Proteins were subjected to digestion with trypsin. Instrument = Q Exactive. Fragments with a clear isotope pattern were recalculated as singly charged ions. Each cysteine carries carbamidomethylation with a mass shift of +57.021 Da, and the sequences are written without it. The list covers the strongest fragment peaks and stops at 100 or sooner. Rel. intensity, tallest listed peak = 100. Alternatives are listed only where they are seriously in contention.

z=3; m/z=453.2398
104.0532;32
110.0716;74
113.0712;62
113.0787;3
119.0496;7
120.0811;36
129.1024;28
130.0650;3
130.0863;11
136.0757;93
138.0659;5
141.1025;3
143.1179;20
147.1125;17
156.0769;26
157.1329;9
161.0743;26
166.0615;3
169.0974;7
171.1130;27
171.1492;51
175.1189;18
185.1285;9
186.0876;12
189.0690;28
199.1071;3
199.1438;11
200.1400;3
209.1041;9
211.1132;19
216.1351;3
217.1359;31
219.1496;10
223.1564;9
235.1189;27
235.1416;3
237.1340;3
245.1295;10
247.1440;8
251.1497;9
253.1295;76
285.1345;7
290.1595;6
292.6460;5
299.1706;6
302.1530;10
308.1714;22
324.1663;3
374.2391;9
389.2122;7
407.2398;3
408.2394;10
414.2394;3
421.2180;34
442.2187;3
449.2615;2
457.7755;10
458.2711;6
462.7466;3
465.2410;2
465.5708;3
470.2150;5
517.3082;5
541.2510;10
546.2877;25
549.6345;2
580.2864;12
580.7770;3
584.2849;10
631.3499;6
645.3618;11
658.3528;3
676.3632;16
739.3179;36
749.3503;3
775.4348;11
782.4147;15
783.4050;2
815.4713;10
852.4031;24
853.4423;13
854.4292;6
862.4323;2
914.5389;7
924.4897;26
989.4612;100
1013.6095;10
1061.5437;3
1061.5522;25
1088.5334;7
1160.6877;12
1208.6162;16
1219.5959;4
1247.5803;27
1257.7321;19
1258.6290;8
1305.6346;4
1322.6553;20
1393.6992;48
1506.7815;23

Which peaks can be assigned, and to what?
104.05 -> M immonium | 110.07 -> H immonium | 120.08 -> F immonium | 171.15 -> a2 | 175.12 -> y1 | 199.14 -> b2 | 308.17 -> internal-AVH | 407.24 -> internal-VAVH | 580.29 -> y10^2 | 739.32 -> y6 | 852.40 -> y7 | 989.46 -> y8 | 1088.53 -> y9 | 1258.63 -> y11

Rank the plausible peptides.
VVAVHIDNGFMR
Reliability: very strong

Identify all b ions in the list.
b2.